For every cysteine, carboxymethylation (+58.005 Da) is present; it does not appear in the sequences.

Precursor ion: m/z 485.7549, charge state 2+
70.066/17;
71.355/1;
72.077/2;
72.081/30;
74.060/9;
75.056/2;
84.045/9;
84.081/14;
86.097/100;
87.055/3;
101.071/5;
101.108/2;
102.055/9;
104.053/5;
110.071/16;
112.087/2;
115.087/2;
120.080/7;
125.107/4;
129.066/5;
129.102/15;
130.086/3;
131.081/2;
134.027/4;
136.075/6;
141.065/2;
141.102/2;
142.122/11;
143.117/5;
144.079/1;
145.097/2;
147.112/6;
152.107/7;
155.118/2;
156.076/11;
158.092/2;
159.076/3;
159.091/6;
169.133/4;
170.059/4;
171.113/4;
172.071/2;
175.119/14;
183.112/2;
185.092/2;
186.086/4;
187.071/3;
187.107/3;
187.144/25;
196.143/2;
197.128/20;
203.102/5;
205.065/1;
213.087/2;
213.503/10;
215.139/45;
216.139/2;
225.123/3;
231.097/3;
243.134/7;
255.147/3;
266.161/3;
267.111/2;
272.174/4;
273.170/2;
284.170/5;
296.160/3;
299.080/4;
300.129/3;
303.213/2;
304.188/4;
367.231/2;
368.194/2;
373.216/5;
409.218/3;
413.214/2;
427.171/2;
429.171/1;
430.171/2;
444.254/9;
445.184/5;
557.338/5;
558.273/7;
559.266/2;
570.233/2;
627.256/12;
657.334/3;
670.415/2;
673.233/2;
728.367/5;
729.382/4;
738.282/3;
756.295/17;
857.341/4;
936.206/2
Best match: EIAVLCHK
ID confidence: 99%
Modifications: only the fixed ones
Formula: C42H71N11O13S
Calculated monoisotopic mass: 969.4954 Da
Backbone bonds with an ion: 6 of 7
Fragment annotation: imm(V) (72.081), imm(E-H2O) (84.045), imm(K-NH3) (84.081), imm(L/I) (86.097), imm(K) (101.108), a1 (102.055), imm(H) (110.071), y1-H2O (129.102), y1-NH3 (130.086), y1 (147.112), a2 (215.139), b2-H2O (225.123), b2 (243.134), y2-H2O (266.161), y2 (284.170), b3-H2O (296.160), y3-H2O (427.171), y3 (445.184), y4 (558.273), y5 (657.334), y6 (728.367)
Likely also present: LTEGCSFR/2 at m/z 485.72, with y1 (175.119), y3 (409.218), y4 (570.233), y5 (627.256), y6 (756.295), y7 (857.341)

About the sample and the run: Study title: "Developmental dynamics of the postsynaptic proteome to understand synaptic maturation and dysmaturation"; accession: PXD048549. Organisms in this study: Callithrix jacchus and Mus musculus. Sample details: health: normal; time: adult; extract: postsynaptic density fraction. The proteins were cleaved with trypsin. Instrument and fragmentation method: Q Exactive HF-X, HCD.